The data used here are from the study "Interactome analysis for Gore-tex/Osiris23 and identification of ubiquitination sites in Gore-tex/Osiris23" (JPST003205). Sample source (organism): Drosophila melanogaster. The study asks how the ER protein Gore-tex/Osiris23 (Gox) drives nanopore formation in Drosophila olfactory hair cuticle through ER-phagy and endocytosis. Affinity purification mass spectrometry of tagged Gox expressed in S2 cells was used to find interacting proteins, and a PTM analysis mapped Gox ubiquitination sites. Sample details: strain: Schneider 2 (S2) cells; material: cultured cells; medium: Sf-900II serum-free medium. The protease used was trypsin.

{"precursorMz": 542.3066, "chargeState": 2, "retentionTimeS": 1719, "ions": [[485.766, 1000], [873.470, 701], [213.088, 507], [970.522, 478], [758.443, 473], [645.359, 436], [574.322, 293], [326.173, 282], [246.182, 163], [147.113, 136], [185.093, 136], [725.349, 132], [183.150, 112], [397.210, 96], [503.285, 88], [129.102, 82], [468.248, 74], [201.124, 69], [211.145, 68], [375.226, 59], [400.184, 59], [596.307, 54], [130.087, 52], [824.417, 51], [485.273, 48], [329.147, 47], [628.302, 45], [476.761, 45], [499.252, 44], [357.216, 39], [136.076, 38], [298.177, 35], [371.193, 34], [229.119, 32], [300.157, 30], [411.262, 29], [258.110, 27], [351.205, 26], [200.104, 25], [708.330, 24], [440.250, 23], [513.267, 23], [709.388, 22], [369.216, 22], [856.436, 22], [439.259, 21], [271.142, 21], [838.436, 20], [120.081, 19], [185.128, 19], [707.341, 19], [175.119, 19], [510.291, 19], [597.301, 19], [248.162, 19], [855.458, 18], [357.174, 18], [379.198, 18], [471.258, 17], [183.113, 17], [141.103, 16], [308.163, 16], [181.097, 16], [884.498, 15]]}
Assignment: IPDLAAQEVK
Confidence: 99%
Modified residues: none
Elemental formula: C48H82N12O16
Mass error: +1.4 ppm
Share of listed intensity explained: 90%
Protein match: 26S proteasome non-ATPase regulatory subunit 13 (Rpn9, Q7KMP8)
Neutral mass: 1082.599 Da
Residues whose order the peaks leave open: none
Ions assigned:
  147.113 y1
  246.182 y2
  375.226 y3
  503.285 y4
  574.322 y5
  645.359 y6
  758.443 y7
  873.470 y8
  970.522 y9
  485.766 y9²⁺
  211.145 b2
  326.173 b3
  439.259 b4
  510.291 b5
  709.388 b7
  838.436 b8
  129.102 y1-H2O
  130.087 y1-NH3
  357.216 y3-H2O
  485.273 y4-H2O
  855.458 y8-H2O
  476.761 y9-H2O²⁺
  308.163 b3-H2O
  183.150 a2
  298.177 a3
  411.262 a4
  185.093 int(PD-CO)
  185.128 int(LA)
  200.104 int(AQ)
  201.124 int(DL-CO)
  213.088 int(PD)
  229.119 int(DL)
  258.110 int(QE)
  271.142 int(AAQ)
  300.157 int(DLA)
  329.147 int(AQE)
  371.193 int(DLAA)
  397.210 int(PDLA)
  400.184 int(AAQE)
  468.248 int(PDLAA)
  596.307 int(PDLAAQ)